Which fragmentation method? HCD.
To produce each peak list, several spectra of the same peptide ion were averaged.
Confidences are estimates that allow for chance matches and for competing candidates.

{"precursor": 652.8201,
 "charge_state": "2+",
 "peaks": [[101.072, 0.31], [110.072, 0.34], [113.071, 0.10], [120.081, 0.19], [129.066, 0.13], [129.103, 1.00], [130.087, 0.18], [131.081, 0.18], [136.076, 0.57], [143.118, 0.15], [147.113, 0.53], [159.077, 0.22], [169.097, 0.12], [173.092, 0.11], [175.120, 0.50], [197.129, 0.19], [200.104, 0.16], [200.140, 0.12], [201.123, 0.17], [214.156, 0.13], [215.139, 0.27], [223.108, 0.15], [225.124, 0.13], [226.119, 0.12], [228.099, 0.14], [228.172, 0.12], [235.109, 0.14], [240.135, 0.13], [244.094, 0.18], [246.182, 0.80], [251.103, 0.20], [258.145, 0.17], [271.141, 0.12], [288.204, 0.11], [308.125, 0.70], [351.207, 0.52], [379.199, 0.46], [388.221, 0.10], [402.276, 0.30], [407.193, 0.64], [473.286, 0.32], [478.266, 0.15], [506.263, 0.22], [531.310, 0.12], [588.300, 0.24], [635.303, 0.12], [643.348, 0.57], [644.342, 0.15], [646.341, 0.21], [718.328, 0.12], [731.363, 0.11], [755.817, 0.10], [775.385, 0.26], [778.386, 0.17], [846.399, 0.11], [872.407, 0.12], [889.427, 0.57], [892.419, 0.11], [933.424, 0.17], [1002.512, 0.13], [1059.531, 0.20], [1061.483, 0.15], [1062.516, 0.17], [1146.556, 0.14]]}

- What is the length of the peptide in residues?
  12 residues long.

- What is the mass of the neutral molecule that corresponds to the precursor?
  The neutral mass is 1303.626 Da, from (m/z − 1.00728) × 2.

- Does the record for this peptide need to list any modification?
  Yes, specifically methylation on Q11.

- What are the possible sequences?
  ASSGLNEDEIQ[+14.0157]K [near certain]

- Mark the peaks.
  y1 147.11, y3 402.28, y4 531.31, y5 646.34, y6 775.39, y7 889.43, y8 1002.51, y9 1059.53, y10 1146.56, b2 159.08, y1-H2O 129.10, y1-NH3 130.09, y7-NH3 872.41, b3-H2O 228.10, a2 131.08, internal SGL-H2O 240.14, internal SGL 258.15

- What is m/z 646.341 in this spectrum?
  m/z 646.341 is assigned as y5, that is, the last 5 residues (DEIQK), charge 1+.

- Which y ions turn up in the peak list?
  y1, y3, y4, y5, y6, y7, y8, y9 and y10.

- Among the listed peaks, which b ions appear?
  b2.

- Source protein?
  Chaperone protein DnaK (dnaK, P0A6Y8), residues 503 to 514.